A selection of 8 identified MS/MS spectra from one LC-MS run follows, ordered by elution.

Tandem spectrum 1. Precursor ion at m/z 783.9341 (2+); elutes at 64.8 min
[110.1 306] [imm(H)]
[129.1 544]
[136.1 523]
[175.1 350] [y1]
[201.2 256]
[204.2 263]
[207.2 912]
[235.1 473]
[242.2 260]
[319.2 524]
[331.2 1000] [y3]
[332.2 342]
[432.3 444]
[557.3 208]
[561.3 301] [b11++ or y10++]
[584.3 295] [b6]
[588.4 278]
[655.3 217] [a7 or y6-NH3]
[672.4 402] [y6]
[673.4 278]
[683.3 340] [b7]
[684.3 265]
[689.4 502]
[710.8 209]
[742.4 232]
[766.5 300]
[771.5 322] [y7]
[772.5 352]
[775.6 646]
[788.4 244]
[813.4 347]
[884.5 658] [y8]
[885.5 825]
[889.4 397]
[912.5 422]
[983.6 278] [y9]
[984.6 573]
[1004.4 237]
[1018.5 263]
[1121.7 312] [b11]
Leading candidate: GTNSSHVLVLIDGVR [confident, 99%]
Bonds covered: 7 of 14; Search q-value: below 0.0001; Precursor neutral mass: 1565.854 Da

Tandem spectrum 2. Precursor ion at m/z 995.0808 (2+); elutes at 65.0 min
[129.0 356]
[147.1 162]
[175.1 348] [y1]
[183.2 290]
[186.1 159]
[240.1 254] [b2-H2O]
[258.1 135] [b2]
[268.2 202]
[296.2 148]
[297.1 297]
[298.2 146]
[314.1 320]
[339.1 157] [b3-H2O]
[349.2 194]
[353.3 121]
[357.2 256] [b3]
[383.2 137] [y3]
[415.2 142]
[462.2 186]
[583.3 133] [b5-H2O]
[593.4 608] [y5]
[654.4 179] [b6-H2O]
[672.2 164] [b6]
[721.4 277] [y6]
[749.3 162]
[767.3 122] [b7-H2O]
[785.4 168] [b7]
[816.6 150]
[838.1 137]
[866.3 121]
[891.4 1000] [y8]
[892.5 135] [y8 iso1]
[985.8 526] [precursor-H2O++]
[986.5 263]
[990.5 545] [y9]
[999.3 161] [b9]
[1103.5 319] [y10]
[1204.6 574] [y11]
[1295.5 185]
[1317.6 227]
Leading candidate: EKVDEAITLVGLKPLAHR [confident, 99%]
Bonds covered: 11 of 17; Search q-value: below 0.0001; Precursor neutral mass: 1988.147 Da

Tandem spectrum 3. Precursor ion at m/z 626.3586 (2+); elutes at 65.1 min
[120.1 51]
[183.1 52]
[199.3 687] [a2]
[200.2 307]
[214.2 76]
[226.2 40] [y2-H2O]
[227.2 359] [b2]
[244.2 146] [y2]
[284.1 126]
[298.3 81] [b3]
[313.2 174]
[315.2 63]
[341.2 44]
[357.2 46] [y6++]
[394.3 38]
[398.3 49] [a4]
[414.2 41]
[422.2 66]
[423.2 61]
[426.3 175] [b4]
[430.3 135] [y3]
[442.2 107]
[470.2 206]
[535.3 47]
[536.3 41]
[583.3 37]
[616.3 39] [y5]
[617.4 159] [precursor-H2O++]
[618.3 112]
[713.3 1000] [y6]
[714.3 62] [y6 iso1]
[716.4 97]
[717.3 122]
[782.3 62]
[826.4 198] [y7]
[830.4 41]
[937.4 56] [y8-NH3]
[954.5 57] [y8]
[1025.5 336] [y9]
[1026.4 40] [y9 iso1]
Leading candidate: LIAQIPGEWPK [confident, 99%]
Bonds covered: 7 of 10; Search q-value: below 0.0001; Precursor neutral mass: 1250.703 Da

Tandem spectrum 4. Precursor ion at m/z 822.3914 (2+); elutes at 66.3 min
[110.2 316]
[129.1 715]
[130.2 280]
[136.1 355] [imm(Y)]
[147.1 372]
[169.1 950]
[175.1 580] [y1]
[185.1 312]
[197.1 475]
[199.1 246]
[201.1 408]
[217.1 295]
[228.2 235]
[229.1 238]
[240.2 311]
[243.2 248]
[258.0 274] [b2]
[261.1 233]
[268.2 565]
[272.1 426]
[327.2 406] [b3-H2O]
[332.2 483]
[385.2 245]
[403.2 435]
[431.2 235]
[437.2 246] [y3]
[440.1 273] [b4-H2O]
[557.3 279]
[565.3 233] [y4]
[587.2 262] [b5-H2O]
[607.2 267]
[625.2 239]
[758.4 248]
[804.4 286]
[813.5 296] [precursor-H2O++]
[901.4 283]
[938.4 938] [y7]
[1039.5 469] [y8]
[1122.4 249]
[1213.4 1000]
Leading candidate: EQSLM[Oxidation]TPYLQFDR [confident, 99%]
Bonds covered: 6 of 12; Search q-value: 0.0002; Precursor neutral mass: 1642.768 Da

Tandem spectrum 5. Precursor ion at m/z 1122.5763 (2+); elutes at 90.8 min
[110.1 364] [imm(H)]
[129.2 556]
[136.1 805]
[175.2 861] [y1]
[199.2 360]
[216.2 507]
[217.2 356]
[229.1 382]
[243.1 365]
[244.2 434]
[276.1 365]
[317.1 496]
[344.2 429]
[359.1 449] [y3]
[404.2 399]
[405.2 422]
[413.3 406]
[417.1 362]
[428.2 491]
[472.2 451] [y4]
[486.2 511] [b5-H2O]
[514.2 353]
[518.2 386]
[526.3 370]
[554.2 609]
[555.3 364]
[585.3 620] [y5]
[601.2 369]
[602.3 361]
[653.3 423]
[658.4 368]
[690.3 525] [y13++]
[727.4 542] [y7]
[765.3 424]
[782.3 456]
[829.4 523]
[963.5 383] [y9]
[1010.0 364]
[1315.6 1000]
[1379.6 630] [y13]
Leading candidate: SQSSNDVFPTAM[Oxidation]HVAALLALR [probable, 90%]
Bonds covered: 7 of 20; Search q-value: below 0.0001; Precursor neutral mass: 2243.138 Da

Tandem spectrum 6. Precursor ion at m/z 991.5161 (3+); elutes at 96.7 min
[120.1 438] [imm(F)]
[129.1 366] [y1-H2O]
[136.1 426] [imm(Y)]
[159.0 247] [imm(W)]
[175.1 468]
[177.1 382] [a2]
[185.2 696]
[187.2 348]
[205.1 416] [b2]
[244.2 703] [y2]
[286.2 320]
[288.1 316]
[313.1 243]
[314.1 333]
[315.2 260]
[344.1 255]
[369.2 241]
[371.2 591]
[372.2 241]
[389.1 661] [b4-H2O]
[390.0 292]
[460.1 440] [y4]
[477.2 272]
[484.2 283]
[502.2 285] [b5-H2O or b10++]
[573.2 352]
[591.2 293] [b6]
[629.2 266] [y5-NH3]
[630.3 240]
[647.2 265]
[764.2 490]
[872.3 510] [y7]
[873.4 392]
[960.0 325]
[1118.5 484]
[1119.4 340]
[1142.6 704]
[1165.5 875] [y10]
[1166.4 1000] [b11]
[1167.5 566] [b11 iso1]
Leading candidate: GFTTLAVPSEYATDIKLPPVPEWSEPK [probable, 90%]
Bonds covered: 7 of 26; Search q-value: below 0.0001; Precursor neutral mass: 2971.526 Da

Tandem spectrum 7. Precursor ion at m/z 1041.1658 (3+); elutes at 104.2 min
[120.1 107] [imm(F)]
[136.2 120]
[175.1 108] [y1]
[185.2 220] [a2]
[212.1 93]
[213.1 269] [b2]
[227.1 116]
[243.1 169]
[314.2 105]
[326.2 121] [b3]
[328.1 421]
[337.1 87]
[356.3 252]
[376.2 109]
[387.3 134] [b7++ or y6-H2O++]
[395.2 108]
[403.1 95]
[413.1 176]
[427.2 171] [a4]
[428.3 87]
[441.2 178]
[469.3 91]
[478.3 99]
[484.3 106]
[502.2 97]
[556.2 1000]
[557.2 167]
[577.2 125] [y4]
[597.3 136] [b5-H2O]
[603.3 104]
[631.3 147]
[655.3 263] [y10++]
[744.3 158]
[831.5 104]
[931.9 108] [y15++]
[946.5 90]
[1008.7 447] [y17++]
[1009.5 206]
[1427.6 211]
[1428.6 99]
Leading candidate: LVIEC[Carbamidomethyl]TGM[Oxidation]ADPGPIIQTFFSHDVLC[Carbamidomethyl]ER [probable, 90%]
Bonds covered: 7 of 26; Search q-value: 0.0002; Precursor neutral mass: 3120.476 Da

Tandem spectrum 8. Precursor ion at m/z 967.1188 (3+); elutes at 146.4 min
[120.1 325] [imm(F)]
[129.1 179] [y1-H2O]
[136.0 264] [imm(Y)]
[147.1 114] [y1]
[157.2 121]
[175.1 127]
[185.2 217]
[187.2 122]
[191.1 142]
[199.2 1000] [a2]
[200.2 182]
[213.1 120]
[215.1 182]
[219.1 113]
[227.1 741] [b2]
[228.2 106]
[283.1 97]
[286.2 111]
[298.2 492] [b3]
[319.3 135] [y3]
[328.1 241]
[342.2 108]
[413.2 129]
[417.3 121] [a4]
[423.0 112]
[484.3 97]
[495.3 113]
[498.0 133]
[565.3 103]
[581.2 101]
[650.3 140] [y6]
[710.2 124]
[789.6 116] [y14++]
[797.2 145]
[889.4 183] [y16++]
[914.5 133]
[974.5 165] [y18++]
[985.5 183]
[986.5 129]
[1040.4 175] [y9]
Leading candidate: LIAFYDDNGISIDGHVEGWFTDDTAK [probable, 90%]
Bonds covered: 9 of 25; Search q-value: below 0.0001; Precursor neutral mass: 2898.335 Da

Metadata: The sample originates from Salmonella phage SPN3US. Conditions of this sample: material: cells; medium: M9CA medium with glucose. The peptides come from proteins digested with trypsin. Acquired on Orbitrap Fusion Lumos. Expect fragment mass errors of up to 0.5 m/z.